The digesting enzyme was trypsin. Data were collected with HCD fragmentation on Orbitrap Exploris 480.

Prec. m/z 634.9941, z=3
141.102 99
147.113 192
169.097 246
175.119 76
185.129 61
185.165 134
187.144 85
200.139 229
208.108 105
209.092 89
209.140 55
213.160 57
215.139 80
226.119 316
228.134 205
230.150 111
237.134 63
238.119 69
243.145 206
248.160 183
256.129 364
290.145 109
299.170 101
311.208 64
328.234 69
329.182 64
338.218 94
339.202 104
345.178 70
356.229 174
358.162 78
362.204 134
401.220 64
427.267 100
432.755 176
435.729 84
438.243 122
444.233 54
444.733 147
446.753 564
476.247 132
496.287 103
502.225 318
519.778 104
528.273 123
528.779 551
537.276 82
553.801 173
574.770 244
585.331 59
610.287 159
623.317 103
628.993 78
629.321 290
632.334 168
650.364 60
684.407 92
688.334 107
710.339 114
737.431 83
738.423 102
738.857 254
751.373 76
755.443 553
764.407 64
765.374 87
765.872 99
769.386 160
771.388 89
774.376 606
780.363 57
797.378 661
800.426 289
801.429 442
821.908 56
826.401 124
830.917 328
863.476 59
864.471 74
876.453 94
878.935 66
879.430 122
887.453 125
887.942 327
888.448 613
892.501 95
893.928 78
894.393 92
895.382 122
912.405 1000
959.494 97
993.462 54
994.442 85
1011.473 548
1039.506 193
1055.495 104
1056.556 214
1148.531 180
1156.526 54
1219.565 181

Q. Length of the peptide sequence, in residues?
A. 18 amino acid residues.

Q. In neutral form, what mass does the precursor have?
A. 1901.960 Da [(m/z − 1.00728) × 3].

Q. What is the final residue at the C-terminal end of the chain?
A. Lysine, i.e. K.

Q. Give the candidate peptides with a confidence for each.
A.
1. KNIATGVAHVN[Deamidated]SSFNNTK, 99%

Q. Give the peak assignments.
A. [(147.113, "y1"), (185.129, "internal IA"), (200.139, "internal NI-CO"), (209.140, "internal HV-CO"), (226.119, "b2-NH3"), (228.134, "internal NI"), (230.150, "y2-H2O"), (237.134, "internal HV"), (243.145, "b2"), (248.160, "y2"), (299.170, "internal NIA"), (328.234, "a3"), (329.182, "internal ATGV"), (338.218, "b3-H2O"), (339.202, "b3-NH3"), (345.178, "y3-NH3"), (356.229, "b3"), (362.204, "y3"), (427.267, "b4"), (438.243, "b9-NH3²⁺"), (446.753, "b9²⁺"), (476.247, "y4"), (496.287, "b10²⁺"), (553.801, "b11²⁺"), (574.770, "y10²⁺"), (585.331, "b6"), (610.287, "y11²⁺"), (623.317, "y5"), (628.993, "prec-H2O³⁺"), (629.321, "prec-NH3³⁺"), (684.407, "b7"), (688.334, "y13²⁺"), (737.431, "b8-H2O"), (738.857, "y14²⁺"), (755.443, "b8"), (765.374, "y15-H2O²⁺"), (765.872, "y15-H2O²⁺ 13C"), (771.388, "b15²⁺"), (774.376, "y15²⁺"), (797.378, "y7"), (821.908, "y16-H2O²⁺"), (830.917, "y16²⁺"), (878.935, "b17²⁺"), (879.430, "y17-NH3²⁺"), (887.942, "y17²⁺"), (888.448, "y17²⁺ 13C"), (892.501, "b9"), (894.393, "y8-H2O"), (895.382, "y8-NH3"), (912.405, "y8"), (993.462, "y9-H2O"), (994.442, "y9-NH3"), (1011.473, "y9"), (1148.531, "y10"), (1219.565, "y11")]